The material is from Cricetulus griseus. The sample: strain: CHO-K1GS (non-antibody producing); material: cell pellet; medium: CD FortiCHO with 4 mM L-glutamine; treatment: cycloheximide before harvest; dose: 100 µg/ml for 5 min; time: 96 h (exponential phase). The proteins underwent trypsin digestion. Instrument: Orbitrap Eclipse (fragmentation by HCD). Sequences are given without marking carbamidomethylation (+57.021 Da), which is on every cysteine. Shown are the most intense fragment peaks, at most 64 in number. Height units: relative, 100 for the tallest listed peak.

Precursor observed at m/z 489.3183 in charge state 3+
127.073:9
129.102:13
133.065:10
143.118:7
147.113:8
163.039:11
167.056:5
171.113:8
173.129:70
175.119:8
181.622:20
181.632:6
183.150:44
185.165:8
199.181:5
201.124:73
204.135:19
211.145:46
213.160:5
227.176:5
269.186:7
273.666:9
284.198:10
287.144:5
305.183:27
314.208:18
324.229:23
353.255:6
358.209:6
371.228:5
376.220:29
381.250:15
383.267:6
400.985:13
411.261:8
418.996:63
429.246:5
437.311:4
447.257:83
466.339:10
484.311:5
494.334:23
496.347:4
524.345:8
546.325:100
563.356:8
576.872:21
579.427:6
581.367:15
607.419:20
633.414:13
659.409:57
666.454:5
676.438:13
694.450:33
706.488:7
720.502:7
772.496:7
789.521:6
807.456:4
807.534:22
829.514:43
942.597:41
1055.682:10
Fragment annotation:
y1-H2O 129.102
internal-LG-CO 143.118
y1 147.113
internal-LG 171.113
a2 173.129
internal-IP-CO 183.150
internal-LV-CO 185.165
internal-LI-CO 199.181
b2 201.124
y2 204.135
internal-IP 211.145
internal-LV 213.160
internal-LI 227.176
y6++ 273.666
internal-LLG 284.198
y3 305.183
b3 314.208
internal-LIP 324.229
y4-H2O 358.209
y4 376.220
internal-PLLG 381.250
a4 383.267
b4 411.261
y5-H2O 429.246
internal-LIPL 437.311
y5 447.257
internal-PLLGL 494.334
a5 496.347
b5 524.345
y6 546.325
y12++ 576.872
internal-PLLGLL 607.419
y13++ 633.414
y7 659.409
a7 666.454
b7-H2O 676.438
b7 694.450
y8 772.496
b8-H2O 789.521
b8 807.534
y9 829.514
y10 942.597
y11 1055.682
Rank 1: SLIPLLGLLVAATGK (prob. 0.99)
PTMs: none | Chemical formula: C69H124N16O18 | Calculated mass: 1464.9280 Da | Precursor mass error: +3.5 ppm | Intensity explained: 81% | Observed mass: 1464.933 Da | Order taken from the database: S1-L2